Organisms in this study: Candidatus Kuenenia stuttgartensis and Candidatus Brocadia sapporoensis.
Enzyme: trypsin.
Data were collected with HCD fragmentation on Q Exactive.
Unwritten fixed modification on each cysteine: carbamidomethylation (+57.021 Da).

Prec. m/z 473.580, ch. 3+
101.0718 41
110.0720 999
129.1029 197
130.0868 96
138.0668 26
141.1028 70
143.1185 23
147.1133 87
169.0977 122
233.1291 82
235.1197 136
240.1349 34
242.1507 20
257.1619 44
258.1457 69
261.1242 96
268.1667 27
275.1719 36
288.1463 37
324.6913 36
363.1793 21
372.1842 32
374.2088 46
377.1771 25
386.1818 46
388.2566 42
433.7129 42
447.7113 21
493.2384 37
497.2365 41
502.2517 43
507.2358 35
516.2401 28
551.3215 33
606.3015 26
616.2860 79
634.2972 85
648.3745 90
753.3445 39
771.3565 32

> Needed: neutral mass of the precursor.
With 1.00728 as the proton mass, (m/z − 1.00728) × 3 = 1417.718 Da.

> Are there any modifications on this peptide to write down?
No reportable modification.

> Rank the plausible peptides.
HPAVNDHPYLQK, 0.99

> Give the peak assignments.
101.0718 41 immonium Q
110.0720 999 immonium H
129.1029 197 y1-H2O
130.0868 96 y1-NH3
138.0668 26 ?
141.1028 70 internal PA-CO
143.1185 23 ?
147.1133 87 y1
169.0977 122 internal PA
233.1291 82 internal PY-CO
235.1197 136 b2
240.1349 34 ?
242.1507 20 internal LQ
257.1619 44 y2-H2O
258.1457 69 y2-NH3
261.1242 96 internal PY
268.1667 27 internal PAV
275.1719 36 y2
288.1463 37 b3-H2O
324.6913 36 y5++
363.1793 21 ?
372.1842 32 ?
374.2088 46 internal PYL
377.1771 25 b7-H2O++
386.1818 46 b7++
388.2566 42 y3
433.7129 42 ?
447.7113 21 ?
493.2384 37 ?
497.2365 41 internal PAVND
502.2517 43 ?
507.2358 35 b9-H2O++
516.2401 28 b9++
551.3215 33 y4
606.3015 26 a6
616.2860 79 b6-H2O
634.2972 85 b6
648.3745 90 y5
753.3445 39 b7-H2O
771.3565 32 b7

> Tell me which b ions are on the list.
b2, b6, b7 and b9.